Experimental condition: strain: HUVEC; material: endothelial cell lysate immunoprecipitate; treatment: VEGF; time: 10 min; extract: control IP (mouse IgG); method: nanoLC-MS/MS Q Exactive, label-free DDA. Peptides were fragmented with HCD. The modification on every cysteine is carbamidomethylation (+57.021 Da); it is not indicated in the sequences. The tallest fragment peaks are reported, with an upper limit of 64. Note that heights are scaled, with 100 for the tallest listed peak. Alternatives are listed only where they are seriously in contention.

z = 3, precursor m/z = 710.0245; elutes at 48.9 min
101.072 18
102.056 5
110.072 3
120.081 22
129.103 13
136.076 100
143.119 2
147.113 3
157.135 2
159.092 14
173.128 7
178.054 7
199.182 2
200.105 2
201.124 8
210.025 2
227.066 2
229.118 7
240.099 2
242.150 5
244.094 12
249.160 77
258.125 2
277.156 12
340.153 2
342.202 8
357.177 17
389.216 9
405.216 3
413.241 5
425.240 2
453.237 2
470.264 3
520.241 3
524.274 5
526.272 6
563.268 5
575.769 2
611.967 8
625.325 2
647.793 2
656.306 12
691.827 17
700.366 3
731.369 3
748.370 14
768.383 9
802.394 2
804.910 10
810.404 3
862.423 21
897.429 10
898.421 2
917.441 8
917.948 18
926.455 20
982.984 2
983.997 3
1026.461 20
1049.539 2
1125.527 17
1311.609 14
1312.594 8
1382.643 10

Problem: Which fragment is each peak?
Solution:
136.076 imm Y
249.160 a2
862.423 y14++
1026.461 y8
926.455 y15++
917.948 y15-NH3++
101.072 imm Q
691.827 y11++
1125.527 y9
357.177 int LQD
748.370 y12++
1311.609 y10
159.092 imm W
244.094 int QD
277.156 b2
656.306 y10++
897.429 y7
1382.643 y11
804.910 y13++
768.383 y6
389.216 y3
201.124 int DL-CO
342.202 int DLL
917.441 y15-H2O++
229.118 int DL
526.272 y4
242.150 int LQ
563.268 y9++
102.056 imm E
413.241 int DLLA
470.264 int LQDL
405.216 b3
520.241 b4
110.072 imm H
982.984 y16++
258.125 int AW
647.793 y10-NH3++

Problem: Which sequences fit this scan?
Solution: YLQDLLAWVEENQHRVD (confidence 99%)

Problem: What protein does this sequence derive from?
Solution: Plectin (PLEC, Q15149), residues 661 to 677.

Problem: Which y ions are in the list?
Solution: y3, y4, y6, y7, y8, y9, y10, y11, y12, y13, y14, y15 and y16.